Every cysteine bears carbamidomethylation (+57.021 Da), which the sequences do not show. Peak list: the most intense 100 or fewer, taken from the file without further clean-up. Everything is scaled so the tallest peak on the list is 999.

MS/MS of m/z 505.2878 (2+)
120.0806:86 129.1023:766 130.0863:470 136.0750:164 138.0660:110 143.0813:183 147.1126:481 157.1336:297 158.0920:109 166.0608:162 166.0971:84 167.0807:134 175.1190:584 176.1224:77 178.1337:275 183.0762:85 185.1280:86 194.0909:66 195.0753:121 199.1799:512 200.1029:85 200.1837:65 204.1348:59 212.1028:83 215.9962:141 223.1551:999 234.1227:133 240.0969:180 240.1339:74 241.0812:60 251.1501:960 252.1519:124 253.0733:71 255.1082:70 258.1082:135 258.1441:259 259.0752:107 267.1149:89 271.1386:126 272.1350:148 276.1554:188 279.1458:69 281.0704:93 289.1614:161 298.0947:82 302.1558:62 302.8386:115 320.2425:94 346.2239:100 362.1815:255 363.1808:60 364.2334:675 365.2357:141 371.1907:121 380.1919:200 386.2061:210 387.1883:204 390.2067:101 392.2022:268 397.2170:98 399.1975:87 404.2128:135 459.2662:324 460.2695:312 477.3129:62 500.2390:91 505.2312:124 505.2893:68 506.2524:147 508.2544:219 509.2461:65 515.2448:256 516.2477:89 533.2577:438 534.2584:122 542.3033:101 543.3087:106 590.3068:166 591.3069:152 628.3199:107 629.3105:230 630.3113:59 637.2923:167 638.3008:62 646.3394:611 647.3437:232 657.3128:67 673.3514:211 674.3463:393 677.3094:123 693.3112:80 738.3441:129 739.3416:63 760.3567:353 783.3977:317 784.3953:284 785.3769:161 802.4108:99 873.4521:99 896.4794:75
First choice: ILHIEQEK (99%)
PTMs: none; Elemental formula: C45H76N12O14; Mass error: +0.6 ppm; Matched intensity: 41%; Bonds covered: 7 of 7; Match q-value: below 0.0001; Organism: Proteus mirabilis; Neutral mass: 1008.561 Da; Order not fixed by the main ion series: none
Fragment assignments: 129.1023 y1-H2O, 130.0863 y1-NH3, 147.1126 y1, 199.1799 a2, 200.1837 a2 iso1, 258.1441 y2-H2O, 276.1554 y2, 346.2239 b3-H2O, 362.1815 int HIE-H2O, 364.2334 b3, 365.2357 b3 iso1, 371.1907 int IEQ, 380.1919 int HIE, 386.2061 y3-H2O, 387.1883 y3-NH3, 392.2022 y6^2+, 404.2128 y3, 477.3129 b4, 505.2893 precursor^2+, 515.2448 y4-H2O, 516.2477 y4-H2O iso1, 533.2577 y4, 534.2584 y4 iso1, 629.3105 y5-NH3, 630.3113 y5-NH3 iso1, 646.3394 y5, 647.3437 y5 iso1, 783.3977 y6, 784.3953 y6 iso1, 896.4794 y7

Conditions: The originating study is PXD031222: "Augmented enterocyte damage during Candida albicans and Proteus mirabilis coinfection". Species listed for the study: Candida albicans and Proteus mirabilis HI4320. Sample details: strain: HI4320; medium: KBM cell culture medium; treatment: none (unconditioned medium); time: 5 h. Enzymatic digestion was performed using trypsin. MS/MS acquired on Q Exactive HF.